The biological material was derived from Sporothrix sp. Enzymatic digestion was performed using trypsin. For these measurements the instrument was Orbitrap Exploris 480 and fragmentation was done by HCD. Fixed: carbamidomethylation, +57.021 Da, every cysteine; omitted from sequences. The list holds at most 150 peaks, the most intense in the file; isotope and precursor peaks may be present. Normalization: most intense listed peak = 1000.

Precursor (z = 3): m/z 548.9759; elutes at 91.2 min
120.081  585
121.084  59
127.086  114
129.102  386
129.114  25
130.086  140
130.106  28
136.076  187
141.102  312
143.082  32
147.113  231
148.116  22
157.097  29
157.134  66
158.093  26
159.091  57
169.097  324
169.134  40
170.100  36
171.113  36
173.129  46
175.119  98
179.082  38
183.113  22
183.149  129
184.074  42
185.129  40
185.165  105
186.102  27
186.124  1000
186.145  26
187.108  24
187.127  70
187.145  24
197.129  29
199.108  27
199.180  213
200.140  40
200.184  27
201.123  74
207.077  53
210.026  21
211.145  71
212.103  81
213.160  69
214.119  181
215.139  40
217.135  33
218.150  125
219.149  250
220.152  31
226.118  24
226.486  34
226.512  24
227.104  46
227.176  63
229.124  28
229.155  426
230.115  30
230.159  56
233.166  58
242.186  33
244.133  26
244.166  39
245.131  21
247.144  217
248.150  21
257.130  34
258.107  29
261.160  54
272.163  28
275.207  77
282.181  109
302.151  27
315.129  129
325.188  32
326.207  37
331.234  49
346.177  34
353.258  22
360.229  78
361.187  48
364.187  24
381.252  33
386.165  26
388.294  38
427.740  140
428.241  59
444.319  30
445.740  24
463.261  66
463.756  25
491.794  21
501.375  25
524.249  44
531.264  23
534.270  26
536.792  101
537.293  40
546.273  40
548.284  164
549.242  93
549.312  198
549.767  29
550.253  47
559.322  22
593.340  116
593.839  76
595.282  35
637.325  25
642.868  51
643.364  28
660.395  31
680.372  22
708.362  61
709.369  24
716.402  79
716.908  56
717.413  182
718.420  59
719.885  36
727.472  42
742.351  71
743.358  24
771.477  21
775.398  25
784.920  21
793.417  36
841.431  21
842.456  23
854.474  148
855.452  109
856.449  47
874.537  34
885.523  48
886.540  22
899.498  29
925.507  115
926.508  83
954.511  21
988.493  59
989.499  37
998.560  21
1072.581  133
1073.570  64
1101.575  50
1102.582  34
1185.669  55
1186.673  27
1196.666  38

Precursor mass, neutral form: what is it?
By the relation M = (m/z − 1.00728) × 3, M is 1643.906 Da.

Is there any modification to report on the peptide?
No, none.

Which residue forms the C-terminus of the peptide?
Lysine (K).

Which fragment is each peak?
- y1, 147.113
- y2, 218.150
- y3, 331.234
- y4, 444.319
- y6, 660.395
- y7, 717.413
- y8, 854.474
- y8++, 427.740
- y9, 925.507
- y9++, 463.261
- y10, 1072.581
- y11, 1185.669
- y11++, 593.340
- y12++, 642.868
- y13++, 716.402
- b2, 214.119
- b3, 361.187
- y1-H2O, 129.102
- y1-NH3, 130.086
- y2-H2O, 200.140
- y2-NH3, 201.123
- a2, 186.124
- int FVI, 360.229
- imm. F, 120.081
- imm. F iso1, 121.084
- y1-H2O iso1, 130.106
- y1 iso1, 148.116
- a2 iso1, 187.127
- y8++ iso1, 428.241
- y11++ iso1, 593.839
- y12++ iso1, 643.364
- y13++ iso1, 716.908
- y7 iso1, 718.420
- y9 iso1, 926.508
- y11 iso1, 1186.673

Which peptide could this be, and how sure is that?
NVFVIFAHGSEILAK
Probability correct: 0.99
Next best: none in contention

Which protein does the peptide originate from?
V-type proton ATPase subunit a (VPH1, A0ABP0AWR9, Sporothrix eucalyptigena), residues 249 to 263 (shared; other genes: 1).

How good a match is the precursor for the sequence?
From the calculated m/z, 548.9751, an error of +1.4 ppm follows.